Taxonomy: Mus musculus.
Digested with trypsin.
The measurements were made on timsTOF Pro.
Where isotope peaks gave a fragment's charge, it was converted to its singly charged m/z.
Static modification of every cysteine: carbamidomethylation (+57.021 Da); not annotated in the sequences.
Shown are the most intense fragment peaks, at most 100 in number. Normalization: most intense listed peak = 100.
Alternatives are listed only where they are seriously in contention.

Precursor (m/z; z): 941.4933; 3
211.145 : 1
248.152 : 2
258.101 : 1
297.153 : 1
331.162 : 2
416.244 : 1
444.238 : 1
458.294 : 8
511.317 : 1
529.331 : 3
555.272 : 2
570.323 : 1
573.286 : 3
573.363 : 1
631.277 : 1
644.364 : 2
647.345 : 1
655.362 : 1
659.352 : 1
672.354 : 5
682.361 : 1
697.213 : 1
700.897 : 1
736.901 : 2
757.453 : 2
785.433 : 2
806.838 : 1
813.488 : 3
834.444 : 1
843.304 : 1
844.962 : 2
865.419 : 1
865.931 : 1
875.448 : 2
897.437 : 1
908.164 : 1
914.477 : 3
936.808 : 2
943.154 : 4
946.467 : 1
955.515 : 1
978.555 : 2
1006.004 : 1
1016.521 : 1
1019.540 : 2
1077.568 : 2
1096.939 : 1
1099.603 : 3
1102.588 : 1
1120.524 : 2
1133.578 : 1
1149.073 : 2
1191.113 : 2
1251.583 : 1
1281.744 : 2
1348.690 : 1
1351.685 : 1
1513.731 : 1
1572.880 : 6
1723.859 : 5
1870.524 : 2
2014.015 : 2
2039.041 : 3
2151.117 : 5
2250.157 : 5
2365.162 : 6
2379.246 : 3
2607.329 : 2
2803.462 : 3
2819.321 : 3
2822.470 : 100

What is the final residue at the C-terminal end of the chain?
It is lysine (K).

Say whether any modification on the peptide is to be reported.
Modifications to report: none.

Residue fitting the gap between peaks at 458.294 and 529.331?
Taking the difference yields 71.037, in agreement with alanine (A), residue mass 71.037.

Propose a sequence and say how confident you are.
SKDIEVLEGKPIYVDCYGNLAPLTK
Estimated confidence: firm

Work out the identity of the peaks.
{"331.162": "b3", "444.238": "b4", "458.294": "y4", "511.317": "y5-H2O", "529.331": "y5", "555.272": "b5-H2O", "573.286": "b5", "655.362": "b12++", "672.354": "b6", "736.901": "b13++", "785.433": "b7", "813.488": "y8", "914.477": "b8", "946.467": "y17-NH3++", "1099.603": "b10", "1251.583": "y11", "1513.731": "y13", "1723.859": "y15", "2151.117": "y19", "2250.157": "y20", "2365.162": "b21", "2379.246": "y21", "2607.329": "y23", "2822.470": "precursor"}